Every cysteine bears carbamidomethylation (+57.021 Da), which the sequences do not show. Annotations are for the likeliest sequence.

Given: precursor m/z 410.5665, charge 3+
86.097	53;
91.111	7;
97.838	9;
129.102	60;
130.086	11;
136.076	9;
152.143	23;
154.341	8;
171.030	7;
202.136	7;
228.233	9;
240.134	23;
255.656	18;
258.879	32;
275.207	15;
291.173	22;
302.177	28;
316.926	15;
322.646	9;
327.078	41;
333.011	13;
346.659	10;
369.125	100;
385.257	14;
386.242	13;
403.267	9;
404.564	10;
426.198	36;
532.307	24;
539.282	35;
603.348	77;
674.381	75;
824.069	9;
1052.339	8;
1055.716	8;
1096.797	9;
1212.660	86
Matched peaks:
275.207: y2 +KK
403.267: y3 +Q
202.136: y3²⁺
532.307: y4 +E
603.348: y5 +A
302.177: y5²⁺
674.381: y6 +A
129.102: y1-H2O
130.086: y1-NH3
385.257: y3-H2O
386.242: y3-NH3
240.134: b2-NH3
426.198: b4-NH3
539.282: b5-NH3
404.564: precursor-H2O³⁺
86.097: Imm-L/I
Top candidate: QKADLAAEQKK
Est. probability: 0.99
Modifications: none | Error: +0.1 ppm | Explained intensity: 52% | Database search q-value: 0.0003 | Measured neutral mass: 1228.678 Da | Residues the ladder does not order: Q1-L5

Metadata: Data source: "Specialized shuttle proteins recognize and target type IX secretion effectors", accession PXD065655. The sample originates from Flavobacterium johnsoniae. Experimental condition: strain: CJ1827 (streptomycin-resistant derivative of ATCC 17061); material: cell lysate; medium: Casitone Yeast Extract (CYE); extract: anti-GFP co-immunoprecipitation after DSSO cross-linking. Cleaved with trypsin. Data were collected on Q Exactive Plus. Peaks come from MaxQuant's processed lists, in which most multiply charged fragments are given as 1+.